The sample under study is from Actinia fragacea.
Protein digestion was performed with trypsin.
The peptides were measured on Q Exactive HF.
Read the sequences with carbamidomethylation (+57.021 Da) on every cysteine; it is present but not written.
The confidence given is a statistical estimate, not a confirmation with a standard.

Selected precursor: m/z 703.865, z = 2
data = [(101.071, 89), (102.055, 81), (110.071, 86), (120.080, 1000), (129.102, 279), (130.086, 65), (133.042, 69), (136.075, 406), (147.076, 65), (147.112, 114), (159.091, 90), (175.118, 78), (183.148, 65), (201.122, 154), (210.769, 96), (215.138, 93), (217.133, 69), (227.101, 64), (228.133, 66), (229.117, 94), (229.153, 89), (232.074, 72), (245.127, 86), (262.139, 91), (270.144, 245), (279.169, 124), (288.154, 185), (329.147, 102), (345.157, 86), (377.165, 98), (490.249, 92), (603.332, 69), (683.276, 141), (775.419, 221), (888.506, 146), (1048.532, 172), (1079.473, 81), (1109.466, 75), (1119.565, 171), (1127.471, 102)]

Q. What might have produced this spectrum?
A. SSLACLATLIDDK
Confidence: very strong

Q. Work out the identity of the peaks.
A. 129.102 is y1-H2O; 130.086 is y1-NH3; 133.042 is immonium C(cam); 147.076 is a2; 147.112 is y1; 262.139 is y2; 270.144 is b3-H2O; 288.154 is b3; 345.157 is internal LAC; 377.165 is y3; 490.249 is y4; 603.332 is y5; 775.419 is y7; 888.506 is y8; 1048.532 is y9; 1119.565 is y10